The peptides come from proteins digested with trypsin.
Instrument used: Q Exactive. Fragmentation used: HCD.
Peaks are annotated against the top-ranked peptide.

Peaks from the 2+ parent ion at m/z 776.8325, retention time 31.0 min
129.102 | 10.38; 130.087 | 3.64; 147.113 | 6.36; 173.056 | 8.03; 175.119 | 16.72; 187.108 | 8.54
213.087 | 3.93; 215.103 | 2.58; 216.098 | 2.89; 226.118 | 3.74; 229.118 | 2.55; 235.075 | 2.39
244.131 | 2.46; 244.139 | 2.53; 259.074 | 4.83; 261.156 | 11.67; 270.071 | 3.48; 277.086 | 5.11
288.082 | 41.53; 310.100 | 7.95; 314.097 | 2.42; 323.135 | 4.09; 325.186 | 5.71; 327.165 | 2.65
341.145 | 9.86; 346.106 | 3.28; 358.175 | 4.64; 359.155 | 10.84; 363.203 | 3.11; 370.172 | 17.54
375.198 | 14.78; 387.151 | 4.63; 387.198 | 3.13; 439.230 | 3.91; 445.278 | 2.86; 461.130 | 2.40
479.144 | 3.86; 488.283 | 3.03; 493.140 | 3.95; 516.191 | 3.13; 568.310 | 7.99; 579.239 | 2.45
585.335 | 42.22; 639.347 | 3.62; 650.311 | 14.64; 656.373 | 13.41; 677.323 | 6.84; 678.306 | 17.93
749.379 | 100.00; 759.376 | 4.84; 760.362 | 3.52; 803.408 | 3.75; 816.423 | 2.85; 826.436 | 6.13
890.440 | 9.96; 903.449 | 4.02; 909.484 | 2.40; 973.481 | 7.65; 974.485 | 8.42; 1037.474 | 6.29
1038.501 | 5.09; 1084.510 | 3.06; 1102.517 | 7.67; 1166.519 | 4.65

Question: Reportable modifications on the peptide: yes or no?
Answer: Yes. To be listed: oxidation on M6 and oxidation on M8.

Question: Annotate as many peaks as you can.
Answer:
* 147.113 = y1 +K
* 261.156 = y2 +N
* 375.198 = y3 +N
* 488.283 = y4 +L
* 585.335 = y5 +P
* 656.373 = y6 +A
* 803.408 = y7 +M(ox)
* 890.440 = y8 +S
* 1037.474 = y9 +M(ox)
* 1166.519 = y10 +E
* 173.056 = b2 +GD
* 288.082 = b3 +D
* 387.151 = b4 +V
* 516.191 = b5 +E
* 129.102 = y1-H2O
* 130.087 = y1-NH3
* 244.131 = y2-NH3
* 358.175 = y3-NH3
* 568.310 = y5-NH3
* 639.347 = y6-NH3
* 826.436 = y8-CH4SO
* 973.481 = y9-CH4SO
* 1102.517 = y10-CH4SO
* 270.071 = b3-H2O
* 359.155 = a4
* 325.186 = internal-PLN
* 439.230 = internal-PLNN
* 974.485 = y9-CH4SO 13C

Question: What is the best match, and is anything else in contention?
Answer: GDDVEM(ox)SM(ox)APLNNK
Conf.: 99%

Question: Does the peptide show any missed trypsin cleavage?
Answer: None were missed.

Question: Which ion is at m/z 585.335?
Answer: The ion at m/z 585.335 is y5, corresponding to the last 5 residues (PLNNK), charge 1+.